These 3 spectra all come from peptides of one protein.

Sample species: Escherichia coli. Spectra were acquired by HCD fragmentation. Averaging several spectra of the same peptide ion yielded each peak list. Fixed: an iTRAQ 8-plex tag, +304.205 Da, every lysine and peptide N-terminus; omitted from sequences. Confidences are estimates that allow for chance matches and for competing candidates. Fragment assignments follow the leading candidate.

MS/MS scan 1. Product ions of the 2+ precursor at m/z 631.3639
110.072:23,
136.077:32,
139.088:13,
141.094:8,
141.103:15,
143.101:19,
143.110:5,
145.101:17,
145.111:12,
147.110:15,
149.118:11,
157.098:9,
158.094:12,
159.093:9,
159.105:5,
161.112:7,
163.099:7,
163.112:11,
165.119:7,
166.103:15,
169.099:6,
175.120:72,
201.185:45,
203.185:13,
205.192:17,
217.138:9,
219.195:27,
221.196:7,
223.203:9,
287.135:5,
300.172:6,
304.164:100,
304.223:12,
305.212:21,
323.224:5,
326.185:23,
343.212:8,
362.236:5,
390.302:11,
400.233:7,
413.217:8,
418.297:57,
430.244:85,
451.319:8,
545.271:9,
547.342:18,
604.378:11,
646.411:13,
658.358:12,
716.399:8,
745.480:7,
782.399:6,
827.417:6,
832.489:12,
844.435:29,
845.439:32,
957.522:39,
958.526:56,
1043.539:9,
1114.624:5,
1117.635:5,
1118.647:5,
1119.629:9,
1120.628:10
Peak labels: 158.094 [y1-NH3], 159.093 [W immonium], 175.120 [y1], 305.212 [tag ion], 326.185 [y3-NH3], 343.212 [y3], 390.302 [a1], 413.217 [y4-NH3], 418.297 [b1], 430.244 [y4], 545.271 [y5], 604.378 [b2], 658.358 [y6], 827.417 [y7-NH3], 832.489 [b4], 844.435 [y7]
Matches:
1) LWIDSPAR - 99%

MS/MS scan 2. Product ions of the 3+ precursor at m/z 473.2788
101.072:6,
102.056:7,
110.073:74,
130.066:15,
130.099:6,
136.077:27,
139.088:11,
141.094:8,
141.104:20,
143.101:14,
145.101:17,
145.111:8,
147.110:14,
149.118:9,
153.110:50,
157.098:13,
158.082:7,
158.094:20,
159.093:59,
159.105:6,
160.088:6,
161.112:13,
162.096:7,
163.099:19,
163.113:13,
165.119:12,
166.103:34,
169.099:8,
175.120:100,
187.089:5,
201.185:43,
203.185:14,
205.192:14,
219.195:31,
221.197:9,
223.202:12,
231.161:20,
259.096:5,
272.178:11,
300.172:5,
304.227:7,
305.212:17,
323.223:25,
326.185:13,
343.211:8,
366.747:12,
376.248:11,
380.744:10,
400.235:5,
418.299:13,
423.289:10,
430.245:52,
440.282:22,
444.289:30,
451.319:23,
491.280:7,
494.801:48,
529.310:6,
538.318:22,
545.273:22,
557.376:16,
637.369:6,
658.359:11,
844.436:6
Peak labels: 158.094 [y1-NH3], 159.093 [W immonium], 175.120 [y1], 231.161 [b1^2], 305.212 [tag ion], 326.185 [y3-NH3], 343.211 [y3], 380.744 [b3^2], 430.245 [y4], 494.801 [b5^2], 529.310 [b6-H2O^2], 538.318 [b6^2], 545.273 [y5], 557.376 [b2-NH3], 658.359 [y6], 844.436 [y7]
Matches:
1) RLWIDSPAR - 99%

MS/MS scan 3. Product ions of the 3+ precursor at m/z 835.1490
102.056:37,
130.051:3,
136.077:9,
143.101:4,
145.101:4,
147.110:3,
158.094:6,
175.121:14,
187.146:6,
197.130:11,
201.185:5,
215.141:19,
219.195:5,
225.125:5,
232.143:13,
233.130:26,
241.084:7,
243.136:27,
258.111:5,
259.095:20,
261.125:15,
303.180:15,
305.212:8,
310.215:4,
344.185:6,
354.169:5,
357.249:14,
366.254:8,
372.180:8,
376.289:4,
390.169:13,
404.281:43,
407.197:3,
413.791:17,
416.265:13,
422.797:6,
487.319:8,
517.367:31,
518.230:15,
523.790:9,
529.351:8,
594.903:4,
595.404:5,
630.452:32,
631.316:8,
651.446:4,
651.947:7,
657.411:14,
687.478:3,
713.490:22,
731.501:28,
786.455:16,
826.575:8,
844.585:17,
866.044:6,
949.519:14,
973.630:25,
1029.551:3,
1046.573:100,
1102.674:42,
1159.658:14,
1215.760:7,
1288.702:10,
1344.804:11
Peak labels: 102.056 [E immonium], 136.077 [Y immonium], 158.094 [y1-NH3], 175.121 [y1], 187.146 [internal LT-CO], 197.130 [internal LT-H2O], 215.141 [internal LT], 225.125 [internal LE-H2O], 232.143 [y2], 233.130 [internal PY-CO], 241.084 [internal EE-H2O], 243.136 [internal LE], 258.111 [internal EQ], 259.095 [internal EE], 261.125 [internal PY], 303.180 [y3], 305.212 [tag ion], 344.185 [internal TLE], 354.169 [internal LEE-H2O], 372.180 [internal LEE], 376.289 [a1], 390.169 [internal PYE], 404.281 [b1], 416.265 [y4], 517.367 [b2], 518.230 [internal PYEQ], 523.790 [y9^2], 529.351 [y5], 630.452 [b3], 631.316 [internal PYEQI], 657.411 [y6], 713.490 [b4-H2O], 731.501 [b4], 786.455 [y7], 826.575 [b5-H2O], 844.585 [b5], 949.519 [y8], 973.630 [b6], 1029.551 [y9-NH3], 1046.573 [y9], 1102.674 [b7], 1159.658 [y10], 1215.760 [b8], 1288.702 [y11], 1344.804 [b9]
Matches:
1) VLLTLEELELPYEQILAGR - 99%

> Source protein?
Glutathione S-transferase GstB (gstB, P0ACA7).

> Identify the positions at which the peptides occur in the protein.
VLLTLEELELPYEQILAGR (16-34), RLWIDSPAR (83-91), LWIDSPAR (84-91).

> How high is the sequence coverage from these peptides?
28 of the 208 residues, or 13%.